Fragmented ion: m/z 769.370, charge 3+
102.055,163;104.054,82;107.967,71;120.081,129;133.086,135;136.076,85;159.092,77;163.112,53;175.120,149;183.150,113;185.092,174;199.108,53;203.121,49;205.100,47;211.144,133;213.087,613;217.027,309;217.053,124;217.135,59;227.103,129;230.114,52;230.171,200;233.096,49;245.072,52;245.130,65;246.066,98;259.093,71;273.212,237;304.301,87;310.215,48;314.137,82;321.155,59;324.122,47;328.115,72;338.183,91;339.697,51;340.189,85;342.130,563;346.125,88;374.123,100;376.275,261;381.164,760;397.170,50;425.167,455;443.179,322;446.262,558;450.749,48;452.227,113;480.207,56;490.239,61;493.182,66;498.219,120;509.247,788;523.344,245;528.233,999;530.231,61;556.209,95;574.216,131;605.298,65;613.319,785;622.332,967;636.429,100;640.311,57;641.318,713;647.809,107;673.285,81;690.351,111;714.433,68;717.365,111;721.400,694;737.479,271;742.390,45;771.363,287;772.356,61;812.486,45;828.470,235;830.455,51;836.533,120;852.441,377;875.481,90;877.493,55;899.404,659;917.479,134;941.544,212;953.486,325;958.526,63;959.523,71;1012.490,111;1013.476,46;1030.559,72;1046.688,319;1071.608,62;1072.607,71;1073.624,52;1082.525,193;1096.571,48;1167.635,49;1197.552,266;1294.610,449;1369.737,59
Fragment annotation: 175.120 (y1 +R) | 338.183 (y2 +Y) | 452.227 (y3 +N) | 509.247 (y4 +G) | 622.332 (y5 +I) | 721.400 (y6 +V) | 852.441 (y7 +M) | 953.486 (y8 +T) | 1082.525 (y9 +E) | 1197.552 (y10 +D) | 1294.610 (y11 +P) | 647.809 (y11++) | 381.164 (b1 +(+229.16)-C(+47.98)) | 528.233 (b2 +F) | 641.318 (b3 +I) | 899.404 (b5 +EE) | 1012.490 (b6 +I) | 321.155 (y2-NH3) | 613.319 (a3) | 183.150 (int IP-CO) | 185.092 (int PD-CO) | 205.100 (int TM-CO) | 211.144 (int IP) | 213.087 (int PD) | 233.096 (int TM) | 259.093 (int EE) | 324.122 (int PDE-H2O) | 328.115 (int DET-H2O) | 340.189 (int EIP) | 342.130 (int PDE) | 346.125 (int DET) | 443.179 (int PDET) | 574.216 (int PDETM) | 673.285 (int PDETMV) | 102.055 (immonium E) | 104.054 (immonium M) | 120.081 (immonium F) | 136.076 (immonium Y) | 230.171 (tag ion)
Candidate: (+229.16)-C(+47.98)FIEEIPDETMVIGNYR
Certainty: 90%
Elemental formula: C97[13C]4H157N22[15N]O34S2; Calculated mass: 2305.0809 Da; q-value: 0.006; Measured neutral mass: 2305.088 Da

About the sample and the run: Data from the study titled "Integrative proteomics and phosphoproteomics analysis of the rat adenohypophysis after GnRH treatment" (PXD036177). The sample analysed here came from Rattus norvegicus. Experimental condition: material: adenohypophysis; multiplexed conditions: negative control and GnRH (gonadorelin) treated. The peptides come from proteins digested with trypsin. Spectra were acquired by HCD fragmentation; the instrument was Q Exactive HF.